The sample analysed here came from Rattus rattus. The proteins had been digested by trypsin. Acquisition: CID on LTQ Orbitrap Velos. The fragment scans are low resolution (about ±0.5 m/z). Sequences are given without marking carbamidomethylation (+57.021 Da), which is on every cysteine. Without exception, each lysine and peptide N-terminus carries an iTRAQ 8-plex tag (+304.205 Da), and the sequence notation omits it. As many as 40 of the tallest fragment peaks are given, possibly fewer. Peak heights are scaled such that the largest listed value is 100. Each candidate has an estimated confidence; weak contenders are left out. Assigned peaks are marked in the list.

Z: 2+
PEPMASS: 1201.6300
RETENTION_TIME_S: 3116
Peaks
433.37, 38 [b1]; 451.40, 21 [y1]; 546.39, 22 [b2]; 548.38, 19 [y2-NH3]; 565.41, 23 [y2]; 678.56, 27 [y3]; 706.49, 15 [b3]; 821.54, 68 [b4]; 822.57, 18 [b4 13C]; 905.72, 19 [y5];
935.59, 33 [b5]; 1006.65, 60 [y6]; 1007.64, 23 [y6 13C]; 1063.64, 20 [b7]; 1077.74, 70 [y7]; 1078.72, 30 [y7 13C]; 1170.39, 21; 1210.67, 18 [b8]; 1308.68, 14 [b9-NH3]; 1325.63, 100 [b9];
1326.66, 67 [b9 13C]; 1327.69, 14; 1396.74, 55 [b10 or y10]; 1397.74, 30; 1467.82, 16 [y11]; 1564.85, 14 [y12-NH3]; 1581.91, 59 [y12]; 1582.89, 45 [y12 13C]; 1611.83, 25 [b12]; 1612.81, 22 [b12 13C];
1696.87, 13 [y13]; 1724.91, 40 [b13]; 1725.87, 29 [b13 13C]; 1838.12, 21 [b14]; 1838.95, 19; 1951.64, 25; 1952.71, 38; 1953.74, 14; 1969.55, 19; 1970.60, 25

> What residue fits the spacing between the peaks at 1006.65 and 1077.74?
The observed gap, 71.09, agrees with the residue mass of alanine (A), 71.04.

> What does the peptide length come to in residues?
It has 16 residues.

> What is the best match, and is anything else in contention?
QLCDNAGFDATNILNK (very strong, 99%)

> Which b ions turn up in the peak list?
b1, b2, b3, b4, b5, b7, b8, b9, b12, b13 and b14.

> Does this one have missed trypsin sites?
No missed cleavages.

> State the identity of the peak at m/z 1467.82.
The ion y11 accounts for m/z 1467.82: the last 11 residues (AGFDATNILNK), charge 1+.